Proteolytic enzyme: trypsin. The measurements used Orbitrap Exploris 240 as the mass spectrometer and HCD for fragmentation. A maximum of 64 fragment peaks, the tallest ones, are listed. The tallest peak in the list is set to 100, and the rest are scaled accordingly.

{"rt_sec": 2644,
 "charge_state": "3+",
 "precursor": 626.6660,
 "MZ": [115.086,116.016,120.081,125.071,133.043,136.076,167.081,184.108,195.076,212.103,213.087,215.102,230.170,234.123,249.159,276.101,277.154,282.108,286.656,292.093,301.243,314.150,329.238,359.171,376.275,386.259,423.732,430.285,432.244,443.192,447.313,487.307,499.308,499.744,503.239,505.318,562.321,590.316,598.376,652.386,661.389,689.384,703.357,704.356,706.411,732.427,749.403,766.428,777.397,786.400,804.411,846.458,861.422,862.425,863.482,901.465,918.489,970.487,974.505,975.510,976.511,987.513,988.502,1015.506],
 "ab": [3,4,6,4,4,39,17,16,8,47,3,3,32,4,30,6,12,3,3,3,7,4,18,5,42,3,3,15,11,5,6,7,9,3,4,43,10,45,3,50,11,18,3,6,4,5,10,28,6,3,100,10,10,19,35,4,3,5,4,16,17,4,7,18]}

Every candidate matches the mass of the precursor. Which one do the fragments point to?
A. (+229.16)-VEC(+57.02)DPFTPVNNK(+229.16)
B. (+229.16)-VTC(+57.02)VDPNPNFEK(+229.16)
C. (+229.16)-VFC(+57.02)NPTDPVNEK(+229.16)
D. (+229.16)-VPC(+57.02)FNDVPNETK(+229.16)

B, peptide (+229.16)-VTC(+57.02)VDPNPNFEK(+229.16). The counts of b and y ions that match are 2 for A, 13 for B, 3 for C and 2 for D.

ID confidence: 99%
Interpreted peaks: {"F immonium": 120.081, "C(cam) immonium": 133.043, "int PN-CO": 184.108, "int PN": 212.103, "int DP": 213.087, "int VD": 215.102, "whole tag": 230.170, "a1+": 301.243, "b1+": 329.238, "int PNF": 359.171, "y1+": 376.275, "y5-NH3++": 423.732, "b2+": 430.285, "y5++": 432.244, "y2-H2O+": 487.307, "y2+": 505.318, "a3+": 562.321, "b3+": 590.316, "y3+": 652.386, "a4+": 661.389, "b4+": 689.384, "y4-NH3+": 749.403, "y4+": 766.428, "b5-H2O+": 786.400, "b5+": 804.411, "y5-NH3+": 846.458, "y5+": 863.482, "b6+": 901.465, "a7+": 987.513, "b7+": 1015.506}